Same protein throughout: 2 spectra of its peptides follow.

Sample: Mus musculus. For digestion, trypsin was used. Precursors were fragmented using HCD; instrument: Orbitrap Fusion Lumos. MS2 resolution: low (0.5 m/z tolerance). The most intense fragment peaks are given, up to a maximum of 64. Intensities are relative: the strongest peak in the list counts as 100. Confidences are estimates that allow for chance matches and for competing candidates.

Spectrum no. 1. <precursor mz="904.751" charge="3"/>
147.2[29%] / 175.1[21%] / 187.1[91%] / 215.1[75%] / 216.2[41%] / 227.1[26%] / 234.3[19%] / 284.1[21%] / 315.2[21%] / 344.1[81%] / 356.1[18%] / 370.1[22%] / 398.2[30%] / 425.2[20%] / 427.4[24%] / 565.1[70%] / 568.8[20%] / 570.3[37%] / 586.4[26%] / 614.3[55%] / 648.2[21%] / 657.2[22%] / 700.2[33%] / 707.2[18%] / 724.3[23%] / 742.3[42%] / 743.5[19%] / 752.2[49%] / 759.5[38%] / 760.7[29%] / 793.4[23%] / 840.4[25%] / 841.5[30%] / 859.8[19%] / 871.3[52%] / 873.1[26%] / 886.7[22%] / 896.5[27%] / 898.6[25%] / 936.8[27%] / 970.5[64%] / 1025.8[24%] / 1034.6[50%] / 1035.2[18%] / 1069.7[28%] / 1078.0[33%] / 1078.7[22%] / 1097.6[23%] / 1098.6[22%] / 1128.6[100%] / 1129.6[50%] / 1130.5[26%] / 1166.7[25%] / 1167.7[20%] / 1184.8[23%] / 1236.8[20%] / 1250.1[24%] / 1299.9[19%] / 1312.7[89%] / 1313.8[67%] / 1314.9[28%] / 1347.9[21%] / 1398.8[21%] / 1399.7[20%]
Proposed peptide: DVELTSPVSSHAEYQVVEGDGDGGHK (99%)
Fragment annotation:
147.2[29%] <y1> / 175.1[21%] <?> / 187.1[91%] <a2> / 215.1[75%] <b2> / 216.2[41%] <?> / 227.1[26%] <?> / 234.3[19%] <?> / 284.1[21%] <y2> / 315.2[21%] <?> / 344.1[81%] <b3> / 356.1[18%] <?> / 370.1[22%] <?> / 398.2[30%] <y4> / 425.2[20%] <?> / 427.4[24%] <?> / 565.1[70%] <?> / 568.8[20%] <?> / 570.3[37%] <y6> / 586.4[26%] <?> / 614.3[55%] <?> / 648.2[21%] <?> / 657.2[22%] <?> / 700.2[33%] <?> / 707.2[18%] <?> / 724.3[23%] <y8-18 or b7-18> / 742.3[42%] <y8> / 743.5[19%] <?> / 752.2[49%] <?> / 759.5[38%] <?> / 760.7[29%] <?> / 793.4[23%] <?> / 840.4[25%] <y16-18^2> / 841.5[30%] <b8> / 859.8[19%] <?> / 871.3[52%] <y9> / 873.1[26%] <?> / 886.7[22%] <?> / 896.5[27%] <?> / 898.6[25%] <?> / 936.8[27%] <y18^2> / 970.5[64%] <y10> / 1025.8[24%] <?> / 1034.6[50%] <y20^2> / 1035.2[18%] <?> / 1069.7[28%] <?> / 1078.0[33%] <y21^2> / 1078.7[22%] <?> / 1097.6[23%] <?> / 1098.6[22%] <?> / 1128.6[100%] <y22^2> / 1129.6[50%] <?> / 1130.5[26%] <?> / 1166.7[25%] <?> / 1167.7[20%] <?> / 1184.8[23%] <?> / 1236.8[20%] <?> / 1250.1[24%] <?> / 1299.9[19%] <?> / 1312.7[89%] <?> / 1313.8[67%] <?> / 1314.9[28%] <?> / 1347.9[21%] <?> / 1398.8[21%] <?> / 1399.7[20%] <?>

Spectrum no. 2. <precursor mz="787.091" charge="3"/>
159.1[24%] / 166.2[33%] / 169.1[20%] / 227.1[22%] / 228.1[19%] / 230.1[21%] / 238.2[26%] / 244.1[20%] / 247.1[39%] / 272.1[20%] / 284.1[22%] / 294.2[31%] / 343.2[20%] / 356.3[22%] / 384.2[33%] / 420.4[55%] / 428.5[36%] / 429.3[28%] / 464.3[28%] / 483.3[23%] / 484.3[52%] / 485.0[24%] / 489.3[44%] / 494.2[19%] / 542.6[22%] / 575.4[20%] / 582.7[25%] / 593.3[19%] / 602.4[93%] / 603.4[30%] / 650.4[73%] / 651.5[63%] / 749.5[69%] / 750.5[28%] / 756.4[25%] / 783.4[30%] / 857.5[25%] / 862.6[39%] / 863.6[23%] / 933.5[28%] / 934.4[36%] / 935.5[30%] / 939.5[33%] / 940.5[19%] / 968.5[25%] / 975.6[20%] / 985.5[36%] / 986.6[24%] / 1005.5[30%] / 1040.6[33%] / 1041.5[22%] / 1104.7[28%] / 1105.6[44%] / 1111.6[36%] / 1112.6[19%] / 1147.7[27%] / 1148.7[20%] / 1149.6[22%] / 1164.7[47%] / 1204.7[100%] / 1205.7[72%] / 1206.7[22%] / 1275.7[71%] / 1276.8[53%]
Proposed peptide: VM[Oxidation]LELPGTQVAGGDLLVGEGIFK (99%)
Fragment annotation:
159.1[24%] <?> / 166.2[33%] <?> / 169.1[20%] <?> / 227.1[22%] <?> / 228.1[19%] <?> / 230.1[21%] <?> / 238.2[26%] <?> / 244.1[20%] <?> / 247.1[39%] <b2> / 272.1[20%] <?> / 284.1[22%] <?> / 294.2[31%] <y2> / 343.2[20%] <?> / 356.3[22%] <?> / 384.2[33%] <?> / 420.4[55%] <?> / 428.5[36%] <?> / 429.3[28%] <?> / 464.3[28%] <y4> / 483.3[23%] <?> / 484.3[52%] <?> / 485.0[24%] <?> / 489.3[44%] <b4> / 494.2[19%] <?> / 542.6[22%] <?> / 575.4[20%] <y5-18> / 582.7[25%] <?> / 593.3[19%] <y5> / 602.4[93%] <b5> / 603.4[30%] <b5+i> / 650.4[73%] <y6> / 651.5[63%] <?> / 749.5[69%] <y7> / 750.5[28%] <y7+i> / 756.4[25%] <b7> / 783.4[30%] <?> / 857.5[25%] <b8> / 862.6[39%] <y8> / 863.6[23%] <y8+i> / 933.5[28%] <?> / 934.4[36%] <?> / 935.5[30%] <?> / 939.5[33%] <b19-18^2> / 940.5[19%] <?> / 968.5[25%] <?> / 975.6[20%] <y9> / 985.5[36%] <b9> / 986.6[24%] <b9+i> / 1005.5[30%] <?> / 1040.6[33%] <?> / 1041.5[22%] <?> / 1104.7[28%] <?> / 1105.6[44%] <?> / 1111.6[36%] <?> / 1112.6[19%] <?> / 1147.7[27%] <y11> / 1148.7[20%] <y11+i> / 1149.6[22%] <?> / 1164.7[47%] <?> / 1204.7[100%] <y12> / 1205.7[72%] <y12+i> / 1206.7[22%] <?> / 1275.7[71%] <y13> / 1276.8[53%] <y13+i>

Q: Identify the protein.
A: Periaxin (Prx, O55103).

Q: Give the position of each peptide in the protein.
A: VMLELPGTQVAGGDLLVGEGIFK (1126-1148), DVELTSPVSSHAEYQVVEGDGDGGHK (1212-1237).

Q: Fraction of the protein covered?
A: 49 of 1391 residues (4%).